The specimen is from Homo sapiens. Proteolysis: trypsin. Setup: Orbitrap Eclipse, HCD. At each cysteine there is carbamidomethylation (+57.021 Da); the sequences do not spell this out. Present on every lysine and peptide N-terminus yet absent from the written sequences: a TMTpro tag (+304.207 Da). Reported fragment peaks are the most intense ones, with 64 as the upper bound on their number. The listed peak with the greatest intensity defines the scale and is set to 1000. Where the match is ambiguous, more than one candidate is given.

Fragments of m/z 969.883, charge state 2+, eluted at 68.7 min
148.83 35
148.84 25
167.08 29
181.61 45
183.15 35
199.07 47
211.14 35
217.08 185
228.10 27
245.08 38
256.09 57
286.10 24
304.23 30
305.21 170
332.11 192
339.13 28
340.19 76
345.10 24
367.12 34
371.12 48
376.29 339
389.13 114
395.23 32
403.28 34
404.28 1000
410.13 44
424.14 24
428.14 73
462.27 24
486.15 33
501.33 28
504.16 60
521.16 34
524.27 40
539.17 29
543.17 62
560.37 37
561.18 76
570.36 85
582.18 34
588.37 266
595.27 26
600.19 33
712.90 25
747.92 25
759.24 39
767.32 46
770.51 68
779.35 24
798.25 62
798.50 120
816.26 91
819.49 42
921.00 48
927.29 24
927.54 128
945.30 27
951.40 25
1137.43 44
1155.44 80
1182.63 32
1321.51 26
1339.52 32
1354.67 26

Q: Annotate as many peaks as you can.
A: 404.28 -> b1 +V | 501.33 -> b2 +P | 588.37 -> b3 +S | 798.50 -> b5 +PL | 927.54 -> b6 +E | 217.08 -> y2-H3PO4 | 332.11 -> y3-H3PO4 | 389.13 -> y4-H3PO4 | 504.16 -> y5-H3PO4 | 561.18 -> y6-H3PO4 | 570.36 -> b3-H2O | 1182.63 -> b9-H3PO4 | 1354.67 -> b11-H3PO4 | 376.29 -> a1 | 560.37 -> a3 | 770.51 -> a5 | 183.15 -> int PL-CO | 211.14 -> int PL | 340.19 -> int PLE | 345.10 -> int GDGD | 395.23 -> int PSPL | 524.27 -> int PSPLE | 305.21 -> cleaved tag

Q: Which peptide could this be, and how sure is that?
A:
  VPSPLEGS(ph)EGDGDT(ph)D, high, 99%

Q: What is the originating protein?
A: Pseudouridylate synthase 1 homolog (PUS1, Q9Y606), residues 413 to 427.

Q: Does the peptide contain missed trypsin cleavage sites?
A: Missed sites: 0.

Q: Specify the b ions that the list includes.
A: b1, b2, b3, b5 and b6.

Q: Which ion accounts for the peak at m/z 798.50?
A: The peak at m/z 798.50 is b5: the first 5 residues (VPSPL), charge 1+.